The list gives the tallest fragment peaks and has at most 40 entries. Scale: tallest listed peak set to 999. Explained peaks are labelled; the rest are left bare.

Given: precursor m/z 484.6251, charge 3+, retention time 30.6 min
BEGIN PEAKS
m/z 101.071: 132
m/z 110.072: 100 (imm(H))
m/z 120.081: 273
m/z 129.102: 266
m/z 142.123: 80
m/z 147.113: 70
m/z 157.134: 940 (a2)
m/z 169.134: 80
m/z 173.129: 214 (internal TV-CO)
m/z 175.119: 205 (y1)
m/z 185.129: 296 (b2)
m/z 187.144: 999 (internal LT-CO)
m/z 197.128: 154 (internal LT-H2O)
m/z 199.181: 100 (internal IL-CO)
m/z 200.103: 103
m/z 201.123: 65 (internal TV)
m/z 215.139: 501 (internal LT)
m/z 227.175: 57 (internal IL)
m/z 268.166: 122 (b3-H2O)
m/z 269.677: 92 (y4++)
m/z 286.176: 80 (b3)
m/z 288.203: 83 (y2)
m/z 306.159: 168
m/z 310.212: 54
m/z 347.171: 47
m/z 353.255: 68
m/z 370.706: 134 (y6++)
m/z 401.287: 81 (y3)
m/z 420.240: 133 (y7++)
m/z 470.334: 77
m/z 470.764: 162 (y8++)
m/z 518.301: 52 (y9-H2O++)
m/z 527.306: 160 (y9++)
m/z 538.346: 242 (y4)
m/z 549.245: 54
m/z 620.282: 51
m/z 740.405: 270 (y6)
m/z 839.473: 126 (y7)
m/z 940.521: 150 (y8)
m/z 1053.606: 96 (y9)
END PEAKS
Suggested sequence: ALTILTVSDHIIR
Estimated confidence: 99%
Other possibilities: none close
Modified residues: none; Calculated monoisotopic mass: 1450.8508 Da; Mass error: +1.9 ppm; Share of listed intensity explained: 79%; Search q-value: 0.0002; Protein: Purine nucleoside phosphorylase DeoD-type (deoD, A0A191W9R0); Position in protein: 197-209; Observed mass: 1450.853 Da; Order not shown by the fragments: A1-L2, S8-D9

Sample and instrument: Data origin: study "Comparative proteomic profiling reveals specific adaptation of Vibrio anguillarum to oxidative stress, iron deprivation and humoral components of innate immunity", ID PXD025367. The biological source of the sample is Vibrio anguillarum. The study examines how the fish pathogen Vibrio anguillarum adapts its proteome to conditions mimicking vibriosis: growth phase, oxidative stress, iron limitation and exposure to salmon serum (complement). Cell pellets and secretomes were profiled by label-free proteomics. Proteolytic enzyme: trypsin. Fragmentation by HCD; spectra measured on Q Exactive.